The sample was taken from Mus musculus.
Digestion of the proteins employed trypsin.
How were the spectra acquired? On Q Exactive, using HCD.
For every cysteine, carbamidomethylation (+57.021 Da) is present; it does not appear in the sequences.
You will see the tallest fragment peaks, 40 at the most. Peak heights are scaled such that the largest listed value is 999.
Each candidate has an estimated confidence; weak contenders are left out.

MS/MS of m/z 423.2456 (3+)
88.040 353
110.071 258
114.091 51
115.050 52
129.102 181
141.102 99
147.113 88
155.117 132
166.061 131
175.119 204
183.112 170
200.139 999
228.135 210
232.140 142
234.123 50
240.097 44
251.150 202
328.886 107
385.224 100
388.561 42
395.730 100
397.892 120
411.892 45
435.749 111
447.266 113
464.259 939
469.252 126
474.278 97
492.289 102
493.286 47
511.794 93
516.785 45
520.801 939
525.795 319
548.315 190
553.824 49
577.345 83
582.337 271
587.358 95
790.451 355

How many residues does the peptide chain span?
10 residues long.

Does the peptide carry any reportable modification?
Yes, a diglycine remnant of ubiquitin on K5.

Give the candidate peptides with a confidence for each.
1. NIIHK(gg)TSGKR (confidence 0.98)

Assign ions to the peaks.
- y(1), 175.119
- y(4), 447.266
- y(5), 548.315
- y(6), 790.451
- y(6)^2+, 395.730
- y(7)^2+, 464.259
- y(8)^2+, 520.801
- y(9)^2+, 577.345
- b(2), 228.135
- y(8)-H2O^2+, 511.794
- a(2), 200.139
- int(IH), 251.150
- int(IHK(gg)), 493.286
- Imm-H, 110.071